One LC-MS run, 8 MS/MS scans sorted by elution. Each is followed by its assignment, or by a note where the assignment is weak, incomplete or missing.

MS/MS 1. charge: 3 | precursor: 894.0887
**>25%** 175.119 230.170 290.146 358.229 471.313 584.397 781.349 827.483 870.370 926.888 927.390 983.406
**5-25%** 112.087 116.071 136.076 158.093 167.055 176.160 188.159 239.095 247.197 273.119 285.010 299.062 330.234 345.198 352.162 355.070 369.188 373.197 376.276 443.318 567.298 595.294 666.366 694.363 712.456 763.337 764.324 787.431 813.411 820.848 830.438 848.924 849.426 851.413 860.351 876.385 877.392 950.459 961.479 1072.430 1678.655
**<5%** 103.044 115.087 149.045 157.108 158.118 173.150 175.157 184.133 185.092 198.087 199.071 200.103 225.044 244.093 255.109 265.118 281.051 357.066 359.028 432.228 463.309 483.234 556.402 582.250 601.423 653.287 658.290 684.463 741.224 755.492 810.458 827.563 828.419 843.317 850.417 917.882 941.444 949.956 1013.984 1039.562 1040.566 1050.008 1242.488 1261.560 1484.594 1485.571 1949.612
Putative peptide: (tmt)-QILQDPDRGGQSGDSDQAYEDR at M+1 [firm, 99%]
Molecular formula: C106[13C]4H172N33[15N]O44 | Cleavages seen: 14 of 21 | Observed mass: 2679.244 Da (M+1 peak)
Fragment annotation: 175.119 is y1+; 290.146 is y2+; 582.250 is y4+; 653.287 is y5+; 781.349 is y6+; 983.406 is y8+; 1242.488 is y11+; 1484.594 is y14+; 820.848 is y15++; 926.888 is y17++; 358.229 is b1+; 471.313 is b2+; 584.397 is b3+; 712.456 is b4+; 827.483 is b5+; 1039.562 is b7+; 848.924 is b14++; 949.956 is b16++; 1013.984 is b17++; 157.108 is y1-H2O+; 158.093 is y1-NH3+; 273.119 is y2-NH3+; 763.337 is y6-H2O+; 764.324 is y6-NH3+; 917.882 is y17-H2O++; 810.458 is b5-NH3+; 941.444 is b16-NH3++; 330.234 is a1+; 443.318 is a2+; 556.402 is a3+; 684.463 is a4+; 200.103 is internal QA; 244.093 is internal QD; 369.188 is internal PDR; 483.234 is internal PDRGG; 112.087 is imm. R-NH3; 136.076 is imm. Y; 230.170 is cleaved tag; 849.426 is b14++ isotope; 927.390 is y17++ isotope; 950.459 is b16++ isotope; 1040.566 is b7+ isotope

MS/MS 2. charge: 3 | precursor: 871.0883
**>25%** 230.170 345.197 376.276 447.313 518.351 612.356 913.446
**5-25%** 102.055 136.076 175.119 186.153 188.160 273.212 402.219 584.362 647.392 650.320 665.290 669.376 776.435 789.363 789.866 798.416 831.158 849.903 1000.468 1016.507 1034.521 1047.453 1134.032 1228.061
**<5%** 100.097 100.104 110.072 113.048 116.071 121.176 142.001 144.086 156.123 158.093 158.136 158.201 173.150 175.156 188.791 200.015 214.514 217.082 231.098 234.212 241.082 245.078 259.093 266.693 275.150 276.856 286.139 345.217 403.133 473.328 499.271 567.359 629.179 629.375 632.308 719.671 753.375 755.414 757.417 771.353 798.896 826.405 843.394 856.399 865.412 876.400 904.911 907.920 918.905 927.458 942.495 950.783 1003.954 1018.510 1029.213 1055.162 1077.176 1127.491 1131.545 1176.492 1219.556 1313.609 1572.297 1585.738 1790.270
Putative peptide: (tmt)-DGPLGEDSE(me)RYDEEEEAAK(tmt) [fair, 80%] or (tmt)-DGPLGEDSER(me)YDEEEEAAK(tmt) [speculative, 5%]
The site of the modification is ambiguous.
Observed mass: 2610.243 Da
Fragment annotation (top candidate): 376.276 is y1+; 447.313 is y2+; 518.351 is y3+; 647.392 is y4+; 776.435 is y5+; 1034.521 is y7+; 849.903 is y12++; 1134.032 is y18++; 345.197 is b1+; 402.219 is b2+; 499.271 is b3+; 612.356 is b4+; 669.376 is b5+; 798.416 is b6+; 913.446 is b7+; 650.320 is b10++; 789.363 is b12++; 1047.453 is b16++; 1016.507 is y7-H2O+; 1131.545 is y8-H2O+; 584.362 is a4+; 865.412 is parent-NH3+++; 217.082 is internal ED-CO; 231.098 is internal SE(me); 241.082 is internal EE-H2O; 245.078 is internal ED; 259.093 is internal EE; 102.055 is imm. E; 136.076 is imm. Y; 230.170 is cleaved tag; 789.866 is b12++ isotope

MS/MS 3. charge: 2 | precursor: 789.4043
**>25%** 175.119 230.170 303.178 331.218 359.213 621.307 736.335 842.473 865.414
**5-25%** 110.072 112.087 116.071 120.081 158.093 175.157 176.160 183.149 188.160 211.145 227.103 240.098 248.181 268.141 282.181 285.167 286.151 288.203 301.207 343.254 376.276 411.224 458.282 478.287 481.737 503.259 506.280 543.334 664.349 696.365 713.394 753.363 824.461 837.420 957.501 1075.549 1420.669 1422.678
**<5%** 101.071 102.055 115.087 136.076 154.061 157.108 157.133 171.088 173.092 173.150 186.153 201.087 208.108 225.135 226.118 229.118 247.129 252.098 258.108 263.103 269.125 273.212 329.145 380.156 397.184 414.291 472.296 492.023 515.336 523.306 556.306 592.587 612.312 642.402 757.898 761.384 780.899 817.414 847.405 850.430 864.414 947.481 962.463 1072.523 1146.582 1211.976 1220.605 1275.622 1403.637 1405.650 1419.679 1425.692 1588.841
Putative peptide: no reliable match
Observed mass: 1576.794 Da

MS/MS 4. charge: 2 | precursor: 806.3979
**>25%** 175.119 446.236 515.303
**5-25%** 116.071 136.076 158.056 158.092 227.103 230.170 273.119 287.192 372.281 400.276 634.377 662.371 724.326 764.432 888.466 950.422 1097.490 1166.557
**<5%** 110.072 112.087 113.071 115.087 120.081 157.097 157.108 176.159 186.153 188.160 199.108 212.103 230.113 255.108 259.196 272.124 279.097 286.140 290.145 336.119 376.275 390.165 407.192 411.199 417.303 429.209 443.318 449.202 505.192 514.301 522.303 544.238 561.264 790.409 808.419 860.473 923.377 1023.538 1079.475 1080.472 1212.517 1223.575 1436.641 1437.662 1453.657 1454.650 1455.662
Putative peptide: (tmt)-GLDFPEYDGVDR [firm, 99%]
Molecular formula: C69[13C]4H107N16[15N]O24 | Cleavages seen: 10 of 11 | Observed mass: 1610.781 Da
Fragment annotation: 175.119 is y1+; 290.145 is y2+; 446.236 is y4+; 561.264 is y5+; 724.326 is y6+; 950.422 is y8+; 1097.490 is y9+; 1212.517 is y10+; 287.192 is b1+; 400.276 is b2+; 515.303 is b3+; 662.371 is b4+; 888.466 is b6+; 1166.557 is b8+; 1223.575 is b9+; 1437.662 is b11+; 157.108 is y1-H2O+; 158.092 is y1-NH3+; 273.119 is y2-NH3+; 429.209 is y4-NH3+; 544.238 is y5-NH3+; 1079.475 is y9-H2O+; 1080.472 is y9-NH3+; 259.196 is a1+; 372.281 is a2+; 634.377 is a4+; 860.473 is a6+; 157.097 is internal GV; 199.108 is internal PE-CO; 227.103 is internal PE; 272.124 is internal DGV; 279.097 is internal YD; 336.119 is internal YDG; 390.165 is internal PEY; 505.192 is internal PEYD; 112.087 is imm. R-NH3; 120.081 is imm. F; 136.076 is imm. Y; 230.170 is cleaved tag

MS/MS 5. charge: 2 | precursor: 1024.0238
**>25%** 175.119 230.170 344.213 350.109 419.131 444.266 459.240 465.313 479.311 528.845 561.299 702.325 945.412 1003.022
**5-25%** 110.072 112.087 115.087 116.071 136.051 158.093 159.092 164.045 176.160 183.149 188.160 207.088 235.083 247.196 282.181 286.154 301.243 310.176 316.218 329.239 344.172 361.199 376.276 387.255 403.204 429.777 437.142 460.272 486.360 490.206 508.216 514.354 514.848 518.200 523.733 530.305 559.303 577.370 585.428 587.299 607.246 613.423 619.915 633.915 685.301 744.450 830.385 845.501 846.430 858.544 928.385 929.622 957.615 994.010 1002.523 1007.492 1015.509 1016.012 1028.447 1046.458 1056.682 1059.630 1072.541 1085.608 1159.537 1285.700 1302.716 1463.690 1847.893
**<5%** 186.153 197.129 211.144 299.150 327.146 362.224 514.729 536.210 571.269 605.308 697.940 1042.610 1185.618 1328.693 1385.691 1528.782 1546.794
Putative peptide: (tmt)-NDQDQDTITGLRVWR at M+1 [good, 90%]
Molecular formula: C84[13C]4H141N26[15N]O29 | Cleavages seen: 10 of 14 | Observed mass: 2046.033 Da (M+1 peak)
Fragment annotation: 175.119 is y1+; 361.199 is y2+; 444.266 is y7++; 344.213 is b1+; 459.240 is b2+; 587.299 is b3+; 702.325 is b4+; 830.385 is b5+; 945.412 is b6+; 1046.458 is b7+; 1159.537 is b8+; 158.093 is y1-NH3+; 344.172 is y2-NH3+; 685.301 is b4-NH3+; 928.385 is b6-NH3+; 1028.447 is b7-H2O+; 316.218 is a1+; 559.303 is a3+; 112.087 is imm. R-NH3; 159.092 is imm. W; 230.170 is cleaved tag

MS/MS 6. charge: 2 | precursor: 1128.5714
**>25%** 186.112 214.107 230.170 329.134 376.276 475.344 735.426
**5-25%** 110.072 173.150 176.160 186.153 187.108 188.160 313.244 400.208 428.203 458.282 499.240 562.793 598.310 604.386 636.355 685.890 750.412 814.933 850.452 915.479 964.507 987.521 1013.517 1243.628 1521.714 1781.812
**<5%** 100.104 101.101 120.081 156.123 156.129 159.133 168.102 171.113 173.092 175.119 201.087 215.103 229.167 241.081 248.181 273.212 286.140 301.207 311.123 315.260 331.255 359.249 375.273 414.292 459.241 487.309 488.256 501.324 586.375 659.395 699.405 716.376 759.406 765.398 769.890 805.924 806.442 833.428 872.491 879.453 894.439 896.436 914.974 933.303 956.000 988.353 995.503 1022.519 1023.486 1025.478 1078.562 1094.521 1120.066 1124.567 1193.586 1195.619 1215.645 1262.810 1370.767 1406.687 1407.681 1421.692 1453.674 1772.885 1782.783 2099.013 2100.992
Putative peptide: (tmt)-IDVAEEEK(succ)YDMEVK(tmt) [good, 85%]
Molecular formula: C93[13C]8H160N18[15N]2O35S | Cleavages seen: 7 of 13 | Observed mass: 2255.128 Da
Fragment annotation: 376.276 is y1+; 475.344 is y2+; 604.386 is y3+; 735.426 is y4+; 850.452 is y5+; 1013.517 is y6+; 458.282 is b2+; 1243.628 is b8+; 1406.687 is b9+; 1521.714 is b10+; 1781.812 is b12+; 359.249 is y1-NH3+; 586.375 is y3-H2O+; 833.428 is y5-NH3+; 995.503 is y6-H2O+; 315.260 is a1+; 1120.066 is parent-NH3++; 286.140 is internal DVA; 230.170 is cleaved tag; 1407.681 is b9+ isotope

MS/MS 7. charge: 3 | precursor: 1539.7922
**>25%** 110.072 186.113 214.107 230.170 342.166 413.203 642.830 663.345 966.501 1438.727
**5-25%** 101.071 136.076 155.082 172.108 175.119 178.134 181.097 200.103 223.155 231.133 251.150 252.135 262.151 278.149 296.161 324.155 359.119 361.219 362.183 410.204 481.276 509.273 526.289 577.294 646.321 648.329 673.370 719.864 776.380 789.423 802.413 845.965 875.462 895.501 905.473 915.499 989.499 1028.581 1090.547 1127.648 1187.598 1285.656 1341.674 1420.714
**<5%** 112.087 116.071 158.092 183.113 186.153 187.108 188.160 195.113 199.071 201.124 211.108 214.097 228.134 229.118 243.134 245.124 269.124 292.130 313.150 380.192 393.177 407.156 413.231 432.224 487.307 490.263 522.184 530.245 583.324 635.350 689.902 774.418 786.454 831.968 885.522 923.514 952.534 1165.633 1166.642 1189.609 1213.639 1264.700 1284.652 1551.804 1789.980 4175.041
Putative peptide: (tmt)-LQAIHLEGEK(succ)EIVIYQDDLEGDVQIPGPPTNVQASEVSR at M+1 [tentative, 40%]
Observed mass: 4616.355 Da (M+1 peak)
Fragment annotation: 175.119 is y1+; 262.151 is y2+; 361.219 is y3+; 490.263 is y4+; 577.294 is y5+; 648.329 is y6+; 776.380 is y7+; 875.462 is y8+; 989.499 is y9+; 1090.547 is y10+; 1187.598 is y11+; 1284.652 is y12+; 642.830 is y12++; 1341.674 is y13+; 1438.727 is y14+; 719.864 is y14++; 1551.804 is y15+; 789.423 is b11++; 845.965 is b12++; 1789.980 is b13+; 895.501 is b13++; 158.092 is y1-NH3+; 245.124 is y2-NH3+; 172.108 is y3-H2O++; 1420.714 is y14-H2O+; 252.135 is internal PGP; 278.149 is internal PPT-H2O; 296.161 is internal PPT; 313.150 is internal PTN; 359.119 is internal QDD; 362.183 is internal HLE-H2O; 380.192 is internal HLE; 407.156 is internal YQD; 410.204 is internal PPTN; 509.273 is internal PPTNV; 522.184 is internal YQDD; 101.071 is imm. Q; 110.072 is imm. H; 112.087 is imm. R-NH3; 136.076 is imm. Y; 230.170 is cleaved tag; 1285.656 is y12+ isotope

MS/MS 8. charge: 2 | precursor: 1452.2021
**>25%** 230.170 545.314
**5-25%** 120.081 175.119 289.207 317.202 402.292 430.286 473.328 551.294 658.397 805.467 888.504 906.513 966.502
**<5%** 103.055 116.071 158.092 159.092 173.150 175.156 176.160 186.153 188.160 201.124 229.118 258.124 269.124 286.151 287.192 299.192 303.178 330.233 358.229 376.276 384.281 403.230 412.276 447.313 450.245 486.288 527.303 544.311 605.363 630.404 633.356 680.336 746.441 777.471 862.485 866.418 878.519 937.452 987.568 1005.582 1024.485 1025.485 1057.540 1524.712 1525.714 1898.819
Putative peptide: (tmt)-SLDIFTVGGSGDGEVTN(deam)SAWETFQR [fair, 80%] or (tmt)-SLDIFTVGGSGDGEVTNSAWETFQR at M+1 [speculative, 10%]
Deamidation and a 13C precursor both add about 1 Da.
Observed mass: 2902.390 Da
Fragment annotation (top candidate): 175.119 is y1+; 303.178 is y2+; 450.245 is y3+; 551.294 is y4+; 680.336 is y5+; 866.418 is y6+; 937.452 is y7+; 1024.485 is y8+; 1898.819 is y18+; 317.202 is b1+; 430.286 is b2+; 545.314 is b3+; 658.397 is b4+; 805.467 is b5+; 906.513 is b6+; 1005.582 is b7+; 158.092 is y1-NH3+; 286.151 is y2-NH3+; 412.276 is b2-H2O+; 527.303 is b3-H2O+; 888.504 is b6-H2O+; 987.568 is b7-H2O+; 289.207 is a1+; 402.292 is a2+; 630.404 is a4+; 777.471 is a5+; 878.519 is a6+; 201.124 is internal TV; 229.118 is internal LD; 258.124 is internal AW; 120.081 is imm. F; 159.092 is imm. W; 230.170 is cleaved tag; 1025.485 is y8+ isotope

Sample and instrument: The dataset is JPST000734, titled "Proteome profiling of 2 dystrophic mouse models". organism=Mus musculus. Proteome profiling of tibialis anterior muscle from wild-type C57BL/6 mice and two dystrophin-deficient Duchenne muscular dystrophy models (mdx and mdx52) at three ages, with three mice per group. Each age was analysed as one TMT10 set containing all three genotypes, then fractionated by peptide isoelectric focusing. The proteins were cleaved with trypsin. For these measurements the instrument was Q Exactive and fragmentation was done by HCD.